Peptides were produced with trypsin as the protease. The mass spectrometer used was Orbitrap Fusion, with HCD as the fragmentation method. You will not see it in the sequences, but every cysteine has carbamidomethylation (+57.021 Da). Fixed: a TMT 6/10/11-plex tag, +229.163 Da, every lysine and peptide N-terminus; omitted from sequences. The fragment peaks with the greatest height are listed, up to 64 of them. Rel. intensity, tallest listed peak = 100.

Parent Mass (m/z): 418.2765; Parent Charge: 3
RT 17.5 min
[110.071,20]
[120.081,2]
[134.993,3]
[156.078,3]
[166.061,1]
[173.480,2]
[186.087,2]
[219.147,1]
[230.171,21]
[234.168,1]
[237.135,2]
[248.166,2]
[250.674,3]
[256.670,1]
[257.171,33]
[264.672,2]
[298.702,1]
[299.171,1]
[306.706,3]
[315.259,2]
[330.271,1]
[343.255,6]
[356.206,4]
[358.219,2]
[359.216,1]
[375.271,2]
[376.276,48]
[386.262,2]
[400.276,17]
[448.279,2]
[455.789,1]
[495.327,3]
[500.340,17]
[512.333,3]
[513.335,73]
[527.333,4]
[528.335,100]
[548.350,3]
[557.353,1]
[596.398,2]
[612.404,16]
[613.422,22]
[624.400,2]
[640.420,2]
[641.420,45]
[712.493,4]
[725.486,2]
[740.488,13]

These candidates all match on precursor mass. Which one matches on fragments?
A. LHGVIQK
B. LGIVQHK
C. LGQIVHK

The peptide is LGQIVHK (C). Matched b and y ions stand at 3 for A, 7 for B and 12 for C.

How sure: 99%
What each peak is: 528.335 b3 | 513.335 y2 | 376.276 y1 | 641.420 b4 | 257.171 y2²⁺ | 613.422 a4 | 230.171 cleaved tag | 110.071 imm. H | 500.340 a3 | 400.276 b2 | 612.404 y3 | 740.488 b5 | 343.255 b1 | 712.493 a5 | 306.706 y3²⁺ | 495.327 y2-H2O | 315.259 a1 | 725.486 y4 | 186.087 GQ internal | 237.135 VH internal | 455.789 y6²⁺ | 299.171 GQI internal